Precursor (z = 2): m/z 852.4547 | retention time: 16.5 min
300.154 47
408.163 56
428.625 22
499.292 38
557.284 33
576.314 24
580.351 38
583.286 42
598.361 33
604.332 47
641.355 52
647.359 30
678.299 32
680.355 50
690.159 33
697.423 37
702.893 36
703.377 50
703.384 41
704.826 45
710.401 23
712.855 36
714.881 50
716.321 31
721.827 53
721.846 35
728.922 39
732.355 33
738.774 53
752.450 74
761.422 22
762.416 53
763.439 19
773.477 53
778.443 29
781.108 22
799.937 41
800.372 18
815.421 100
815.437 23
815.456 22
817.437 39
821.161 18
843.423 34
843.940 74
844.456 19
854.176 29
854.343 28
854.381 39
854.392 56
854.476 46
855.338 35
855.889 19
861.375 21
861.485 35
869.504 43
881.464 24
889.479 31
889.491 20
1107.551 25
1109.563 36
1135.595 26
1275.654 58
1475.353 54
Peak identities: b3+ 300.154; b5+ 499.292; b6-H2O+ 580.351; b6+ 598.361; y6+ 604.332; b7+ 761.422; b16++ 799.937; y9+ 815.421; parent-NH3++ 843.940; a8+ 861.485; b8+ 889.479
Best match: GLEKAVYQGPGSSPVKS
Match confidence: 90%
Next best: none in contention
Chemical formula: C75H122N20O25
Precursor mass error: +3.4 ppm
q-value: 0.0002
Protein: Catechol O-methyltransferase (Comt, O88587)
Observed mass: 1702.895 Da
Residues the ladder does not order: G1-E3, K4-A5, G9-G11, S12-K16

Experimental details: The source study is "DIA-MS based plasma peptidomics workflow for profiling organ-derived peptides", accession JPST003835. Organism(s): Mus musculus. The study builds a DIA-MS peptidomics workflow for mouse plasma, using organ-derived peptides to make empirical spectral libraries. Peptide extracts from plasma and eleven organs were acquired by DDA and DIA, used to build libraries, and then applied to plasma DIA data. Experimental condition: material: liver; extract: endogenous peptide extract. Undigested sample; no protease applied. MS/MS acquired on timsTOF HT.